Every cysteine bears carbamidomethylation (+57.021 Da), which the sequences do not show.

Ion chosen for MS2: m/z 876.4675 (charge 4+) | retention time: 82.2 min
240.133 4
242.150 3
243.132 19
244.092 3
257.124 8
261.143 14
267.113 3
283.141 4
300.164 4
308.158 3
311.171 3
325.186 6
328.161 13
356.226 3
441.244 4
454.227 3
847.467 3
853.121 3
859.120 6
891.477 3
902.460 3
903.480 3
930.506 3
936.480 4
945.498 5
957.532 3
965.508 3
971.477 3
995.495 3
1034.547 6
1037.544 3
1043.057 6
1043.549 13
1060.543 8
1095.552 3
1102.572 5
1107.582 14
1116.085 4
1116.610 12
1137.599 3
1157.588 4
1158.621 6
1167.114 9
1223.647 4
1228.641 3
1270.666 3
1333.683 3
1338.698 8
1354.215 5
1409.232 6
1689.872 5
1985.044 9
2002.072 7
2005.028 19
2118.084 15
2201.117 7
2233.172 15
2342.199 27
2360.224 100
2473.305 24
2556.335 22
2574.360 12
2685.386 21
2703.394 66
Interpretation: ELIDSLSLSYNRARQAAITQEITEIVGGAAALE (prob. 90%)
Modified residues: none; Theoretical neutral mass: 3501.8315 Da; Precursor mass error: +2.7 ppm; Share of listed intensity explained: 60%; Backbone bonds with an ion: 8 of 32; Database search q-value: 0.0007; Order not fixed by the main ion series: E1-L2, I3-I18, T19-Q20, I25-A31, L32-E33
Peaks accounted for: 243.132 b2; 257.124 internal GGAA; 261.143 y2; 936.480 b17-NH3^2; 1043.057 b19-H2O^2; 1043.549 b19-NH3^2; 1107.582 b20-NH3^2; 1116.085 b20^2; 1228.641 b22-NH3^2; 1985.044 b18-NH3; 2002.072 b18; 2342.199 b21-H2O; 2360.224 b21; 2473.305 b22; 2556.335 b23-H2O; 2574.360 b23; 2685.386 b24-H2O; 2703.394 b24

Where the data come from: Recorded for this sample: organism: Bacillus sp. Cleaved with trypsin.